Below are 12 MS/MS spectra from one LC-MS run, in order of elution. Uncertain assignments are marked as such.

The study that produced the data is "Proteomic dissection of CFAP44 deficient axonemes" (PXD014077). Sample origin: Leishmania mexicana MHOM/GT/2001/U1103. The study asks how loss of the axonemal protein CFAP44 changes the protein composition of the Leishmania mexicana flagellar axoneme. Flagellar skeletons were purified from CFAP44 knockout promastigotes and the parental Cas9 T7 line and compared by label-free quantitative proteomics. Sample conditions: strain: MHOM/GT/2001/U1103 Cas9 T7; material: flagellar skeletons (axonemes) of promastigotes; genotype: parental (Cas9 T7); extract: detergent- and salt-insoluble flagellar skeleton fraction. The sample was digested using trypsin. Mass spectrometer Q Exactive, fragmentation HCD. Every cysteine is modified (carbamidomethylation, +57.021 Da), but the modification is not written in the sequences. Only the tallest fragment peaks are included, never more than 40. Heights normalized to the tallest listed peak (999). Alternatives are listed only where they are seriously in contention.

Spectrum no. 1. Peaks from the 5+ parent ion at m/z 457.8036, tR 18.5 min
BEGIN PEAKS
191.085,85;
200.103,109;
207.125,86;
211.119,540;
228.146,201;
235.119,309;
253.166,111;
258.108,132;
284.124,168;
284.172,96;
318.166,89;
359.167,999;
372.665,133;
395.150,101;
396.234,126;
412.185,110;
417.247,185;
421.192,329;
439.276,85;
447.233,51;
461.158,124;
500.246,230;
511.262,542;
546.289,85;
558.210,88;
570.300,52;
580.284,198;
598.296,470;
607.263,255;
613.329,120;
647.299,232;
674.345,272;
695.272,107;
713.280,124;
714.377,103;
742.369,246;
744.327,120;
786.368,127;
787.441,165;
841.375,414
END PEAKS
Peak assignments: 284.17 [y2], 447.23 [y3], 607.26 [y4], 744.33 [y5], 372.67 [y5^2], 841.38 [y6], 421.19 [y6^2], 228.15 [b2], 396.23 [b4], 511.26 [b5], 598.30 [b6], 786.37 [b8], 211.12 [b2-17], 580.28 [b6-18], 570.30 [a6], 200.10 [int GAA], 207.13 [int PH-28], 235.12 [int PH], 258.11 [int AAD], 284.12 [int PAD], 395.15 [int PHC], 461.16 [int HCY], 558.21 [int PHCY], 695.27 [int PHCYH]
Proposed sequence: ARPADSMGN[Deamidated]GTGAAADPHCYHK - very likely; ARPADSMGNGTGAAADPHCYHK at M+1 - long shot
A deamidated peptide is hard to tell from a heavier isotope of the unmodified one.
Formula: C93H141N31O33S2
Intensity explained: 60%
Stretches of unproven order: A1-R2, P3-A4, M7-G8, N9-D16, H21-K22

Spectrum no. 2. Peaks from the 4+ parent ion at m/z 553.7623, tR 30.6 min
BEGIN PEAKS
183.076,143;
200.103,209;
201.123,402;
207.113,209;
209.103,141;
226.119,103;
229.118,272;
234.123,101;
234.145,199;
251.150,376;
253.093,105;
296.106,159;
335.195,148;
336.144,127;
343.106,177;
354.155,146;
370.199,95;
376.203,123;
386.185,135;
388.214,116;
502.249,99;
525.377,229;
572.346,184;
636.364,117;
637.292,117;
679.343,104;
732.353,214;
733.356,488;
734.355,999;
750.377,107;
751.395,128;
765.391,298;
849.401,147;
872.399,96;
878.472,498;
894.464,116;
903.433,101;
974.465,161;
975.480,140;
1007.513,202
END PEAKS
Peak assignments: 234.15 [y2], 335.20 [y3], 200.10 [b2], 750.38 [y14-17^2], 183.08 [b2-17], 343.11 [b3-17], 872.40 [b16-18^2]
Proposed sequence: QACYATAHAFGRENLADTSK at M+1 - toss-up

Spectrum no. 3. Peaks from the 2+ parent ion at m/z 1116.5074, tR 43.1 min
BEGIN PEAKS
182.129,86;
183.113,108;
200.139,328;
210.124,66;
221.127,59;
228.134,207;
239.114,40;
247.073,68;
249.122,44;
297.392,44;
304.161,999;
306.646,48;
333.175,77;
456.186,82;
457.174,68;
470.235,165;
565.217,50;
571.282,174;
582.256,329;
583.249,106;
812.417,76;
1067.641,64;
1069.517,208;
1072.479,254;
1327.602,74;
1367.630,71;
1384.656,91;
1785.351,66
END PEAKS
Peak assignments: 333.18 [y3], 470.24 [y4], 571.28 [y5], 812.42 [y7], 1069.52 [y9], 1384.66 [y12], 228.13 [b2], 1367.63 [y12-17], 210.12 [b2-18], 456.19 [b4-18], 457.17 [b4-17], 200.14 [a2]
Proposed sequence: QVMDCGGVDSIEQLQTHADK at M+1 - very likely
Formula: C90H147N27O35S2
Intensity explained: 40%
Stretches of unproven order: Q1-V2, M3-V8, D9-I11, E12-Q13, L14-Q15, A18-K20

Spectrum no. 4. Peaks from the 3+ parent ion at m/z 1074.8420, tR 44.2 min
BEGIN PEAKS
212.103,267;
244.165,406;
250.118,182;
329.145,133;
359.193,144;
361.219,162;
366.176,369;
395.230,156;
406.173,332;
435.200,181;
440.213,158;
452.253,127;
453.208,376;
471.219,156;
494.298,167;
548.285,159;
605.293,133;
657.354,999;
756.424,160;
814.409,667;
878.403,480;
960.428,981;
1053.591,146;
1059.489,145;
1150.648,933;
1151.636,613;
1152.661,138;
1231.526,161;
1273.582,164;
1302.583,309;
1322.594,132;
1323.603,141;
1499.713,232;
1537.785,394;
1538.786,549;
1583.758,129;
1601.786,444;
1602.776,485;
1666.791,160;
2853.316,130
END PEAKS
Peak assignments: 605.29 [y6], 960.43 [y9], 1059.49 [y10], 1231.53 [y12], 1302.58 [y13], 471.22 [b5], 814.41 [b8], 453.21 [b5-18], 329.15 [int AQE], 440.21 [int PVAGD]
Proposed sequence: AAQEALETPATETQAPNPVAGDVPEENEGTGK at M+1 - toss-up

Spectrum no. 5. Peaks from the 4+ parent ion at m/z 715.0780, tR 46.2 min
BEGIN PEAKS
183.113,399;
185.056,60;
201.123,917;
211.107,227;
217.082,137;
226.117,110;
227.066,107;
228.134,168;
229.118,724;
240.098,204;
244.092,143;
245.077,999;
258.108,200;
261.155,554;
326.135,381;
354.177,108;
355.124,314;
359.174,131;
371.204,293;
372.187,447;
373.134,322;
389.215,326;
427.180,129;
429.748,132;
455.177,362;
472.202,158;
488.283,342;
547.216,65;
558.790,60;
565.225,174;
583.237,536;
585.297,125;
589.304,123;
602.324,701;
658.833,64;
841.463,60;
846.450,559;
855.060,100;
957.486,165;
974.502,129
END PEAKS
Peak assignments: 589.30 [y5], 429.75 [y7^2], 558.79 [y9^2], 658.83 [y11^2], 229.12 [b2], 841.46 [y7-17], 211.11 [b2-18], 201.12 [a2]
Proposed sequence: VEATEDM[Oxidation]DERFAEAEEELRQANTR at M+2 - toss-up

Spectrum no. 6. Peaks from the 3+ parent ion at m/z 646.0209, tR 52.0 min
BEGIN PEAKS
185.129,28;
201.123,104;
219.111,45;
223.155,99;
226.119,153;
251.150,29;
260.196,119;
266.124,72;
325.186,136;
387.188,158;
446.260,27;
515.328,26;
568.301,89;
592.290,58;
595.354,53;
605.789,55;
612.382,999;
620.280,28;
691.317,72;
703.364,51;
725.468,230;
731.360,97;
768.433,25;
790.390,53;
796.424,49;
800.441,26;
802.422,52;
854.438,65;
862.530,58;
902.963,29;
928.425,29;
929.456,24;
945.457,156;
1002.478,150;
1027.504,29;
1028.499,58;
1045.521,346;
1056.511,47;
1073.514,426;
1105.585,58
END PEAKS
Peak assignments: 515.33 [y4], 612.38 [y5], 725.47 [y6], 862.53 [y7], 568.30 [b4], 731.36 [b5], 945.46 [b7], 1002.48 [b8], 1073.51 [b9], 605.79 [b10^2], 595.35 [y5-17], 928.43 [b7-17], 703.36 [a5], 1045.52 [a9], 223.16 [int HL-28], 226.12 [int PQ], 251.15 [int HL], 266.12 [int GAH], 325.19 [int PQV]
Proposed sequence: RPWQYVDGAHLPQVLR at M+1 - near certain
Formula: C89H135N27O22
Intensity explained: 74%
Stretches of unproven order: R1-Q4, V6-D7, Q13-R16

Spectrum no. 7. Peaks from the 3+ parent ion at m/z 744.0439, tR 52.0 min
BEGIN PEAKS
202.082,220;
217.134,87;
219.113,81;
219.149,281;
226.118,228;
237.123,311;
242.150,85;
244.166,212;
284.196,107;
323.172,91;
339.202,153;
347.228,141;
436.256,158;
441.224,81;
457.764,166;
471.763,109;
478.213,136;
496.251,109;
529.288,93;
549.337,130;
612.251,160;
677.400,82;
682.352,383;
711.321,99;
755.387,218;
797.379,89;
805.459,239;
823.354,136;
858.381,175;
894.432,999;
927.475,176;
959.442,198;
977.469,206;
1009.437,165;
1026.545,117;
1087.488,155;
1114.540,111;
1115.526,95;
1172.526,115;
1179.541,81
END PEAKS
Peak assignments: 496.25 [y4], 682.35 [y6], 797.38 [y7], 894.43 [y8], 977.47 [y9-64], 219.15 [a2], 323.17 [int PPQ], 339.20 [int PQL], 436.26 [int PPQL], 549.34 [int PPQLI], 677.40 [int PPQLIQ]
Proposed sequence: FVPPQLIQQHM[Oxidation]PDSVSSFR at M+1 - toss-up

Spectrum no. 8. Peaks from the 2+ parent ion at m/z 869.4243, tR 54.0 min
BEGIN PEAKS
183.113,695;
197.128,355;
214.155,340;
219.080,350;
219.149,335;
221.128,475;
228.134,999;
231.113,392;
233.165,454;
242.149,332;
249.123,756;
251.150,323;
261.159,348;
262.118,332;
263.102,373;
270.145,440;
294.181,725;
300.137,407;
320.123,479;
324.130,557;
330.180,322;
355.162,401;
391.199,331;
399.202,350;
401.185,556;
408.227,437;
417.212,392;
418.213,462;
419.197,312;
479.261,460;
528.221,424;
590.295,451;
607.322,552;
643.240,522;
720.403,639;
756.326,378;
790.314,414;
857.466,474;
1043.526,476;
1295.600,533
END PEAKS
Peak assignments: 294.18 [y2], 408.23 [y3], 479.26 [y4], 607.32 [y5], 720.40 [y6], 857.47 [y7], 1043.53 [y9], 228.13 [b3], 391.20 [y3-17], 590.30 [y5-17], 262.12 [int GFG], 320.12 [int FDG], 324.13 [int GEH]
Proposed sequence: GAVFDGFGEHIQANFK at M+1 - near certain
Formula: C80H113N21O23
Intensity explained: 38%
Stretches of unproven order: G1-V3, F4-F7, G8-E9, F15-K16

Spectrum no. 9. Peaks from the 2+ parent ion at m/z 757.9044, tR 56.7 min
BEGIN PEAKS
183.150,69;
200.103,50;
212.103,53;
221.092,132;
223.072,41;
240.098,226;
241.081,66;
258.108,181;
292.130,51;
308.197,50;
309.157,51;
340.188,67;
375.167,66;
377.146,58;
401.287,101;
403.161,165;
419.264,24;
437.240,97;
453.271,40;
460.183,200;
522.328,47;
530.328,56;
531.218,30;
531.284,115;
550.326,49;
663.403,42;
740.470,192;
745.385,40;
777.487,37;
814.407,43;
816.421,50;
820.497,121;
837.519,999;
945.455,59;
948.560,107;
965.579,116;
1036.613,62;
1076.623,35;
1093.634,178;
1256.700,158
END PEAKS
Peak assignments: 401.29 [y3], 530.33 [y4], 740.47 [y6], 837.52 [y7], 419.26 [y7^2], 965.58 [y8], 1036.61 [y9], 1093.63 [y10], 1256.70 [y11], 258.11 [b2], 820.50 [y7-17], 948.56 [y8-17], 240.10 [b2-18], 241.08 [b2-17], 403.16 [b3-18], 460.18 [b4-18], 531.22 [b5-18], 200.10 [int AQ], 221.09 [int YG], 292.13 [int QY], 308.20 [int PPI], 340.19 [int PIE], 437.24 [int PPIE], 453.27 [int PIEL], 550.33 [int PPIEL], 663.40 [int PPIELL]
Proposed sequence: EQYGAQPPIELLR at M+1 - near certain
Formula: C68H108N18O21
Intensity explained: 82%
Stretches of unproven order: E1-Q2, P8-I9, L11-R13

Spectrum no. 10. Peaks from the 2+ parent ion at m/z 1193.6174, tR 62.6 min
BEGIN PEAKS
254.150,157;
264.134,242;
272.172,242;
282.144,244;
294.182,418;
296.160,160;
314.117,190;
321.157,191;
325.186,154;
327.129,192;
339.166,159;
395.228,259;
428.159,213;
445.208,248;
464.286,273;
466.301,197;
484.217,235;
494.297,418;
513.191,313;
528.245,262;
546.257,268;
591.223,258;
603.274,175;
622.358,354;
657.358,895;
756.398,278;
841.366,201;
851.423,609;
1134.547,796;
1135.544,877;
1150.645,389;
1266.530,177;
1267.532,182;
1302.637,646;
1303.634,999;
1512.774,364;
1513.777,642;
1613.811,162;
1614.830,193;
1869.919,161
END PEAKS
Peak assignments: 294.18 [y2], 464.29 [y4], 622.36 [y6], 851.42 [y9], 1134.55 [y12], 1302.64 [y14], 1512.77 [y16], 1613.81 [y17], 254.15 [int VGP], 264.13 [int PPS-18], 282.14 [int PPS], 325.19 [int AVGP], 339.17 [int GPPS], 445.21 [int PPSY], 546.26 [int PPSYT], 1135.54 [y12 isotope], 1303.63 [y14 isotope], 1513.78 [y16 isotope]
Proposed sequence: VAVGPPSYTPLPAPADGGDSAGIFK at M+2 - very likely
Formula: C109H166N26O34
Intensity explained: 57%
Stretches of unproven order: V1-Y8, P10-L11, P12-A13, P14-D16, G17-D19, S20-A21, G22-I23, F24-K25

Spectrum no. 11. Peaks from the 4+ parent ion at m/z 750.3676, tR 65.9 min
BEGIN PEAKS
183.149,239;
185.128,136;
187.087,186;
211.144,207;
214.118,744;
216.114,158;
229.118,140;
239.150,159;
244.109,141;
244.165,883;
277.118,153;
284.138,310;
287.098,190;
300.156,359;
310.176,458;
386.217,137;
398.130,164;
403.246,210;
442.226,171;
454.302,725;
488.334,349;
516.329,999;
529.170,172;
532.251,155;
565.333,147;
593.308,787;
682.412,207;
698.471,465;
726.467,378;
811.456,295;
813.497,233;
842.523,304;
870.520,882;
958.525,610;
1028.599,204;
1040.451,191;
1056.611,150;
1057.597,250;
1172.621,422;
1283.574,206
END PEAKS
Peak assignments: 310.18 [y2], 593.31 [y4], 1040.45 [y8], 1283.57 [y10], 403.25 [b3], 516.33 [b4], 726.47 [b6], 813.50 [b7], 870.52 [b8], 239.15 [b2-17], 386.22 [b3-17], 488.33 [a4], 698.47 [a6], 842.52 [a8], 287.10 [int GDN]
Proposed sequence: VRFIPISGWQGDNMIDKSDNMPWYK at M+1 - very likely
Formula: C136H201N35O38S2
Intensity explained: 45%
Stretches of unproven order: V1-F3, P5-I6, W9-I15, D16-K17, S18-M21, P22-W23, Y24-K25

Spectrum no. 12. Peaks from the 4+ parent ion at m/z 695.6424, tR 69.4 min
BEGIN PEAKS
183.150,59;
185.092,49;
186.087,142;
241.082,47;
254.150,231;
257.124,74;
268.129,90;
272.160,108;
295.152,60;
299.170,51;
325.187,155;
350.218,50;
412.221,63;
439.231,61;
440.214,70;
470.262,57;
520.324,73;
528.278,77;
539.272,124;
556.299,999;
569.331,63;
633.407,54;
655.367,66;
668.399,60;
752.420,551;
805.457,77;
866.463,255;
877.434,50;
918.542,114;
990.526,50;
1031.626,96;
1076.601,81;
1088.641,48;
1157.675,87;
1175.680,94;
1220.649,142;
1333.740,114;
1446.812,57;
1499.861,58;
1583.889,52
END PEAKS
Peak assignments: 556.30 [y4], 655.37 [y5], 752.42 [y6], 866.46 [y7], 1076.60 [y9], 1220.65 [y11], 1333.74 [y12], 1446.81 [y13], 1583.89 [y14], 272.16 [b3], 528.28 [b6], 295.15 [y2-17], 539.27 [y4-17], 254.15 [b3-18], 325.19 [b4-18], 439.23 [b5-18], 440.21 [b5-17], 185.09 [int PS], 186.09 [int AN], 257.12 [int ANA], 299.17 [int IAN], 350.22 [int VHL], 412.22 [int SPIN], 470.26 [int PSTIA], 569.33 [int PSTIAV]
Proposed sequence: ASIANAPSTIAVVHLIGSPINPVPFHR at M+1 - very likely
Formula: C127H204N36O34
Intensity explained: 78%
Stretches of unproven order: A1-I3, A4-A6, P7-V13, G17-S18, P19-I20, P24-R27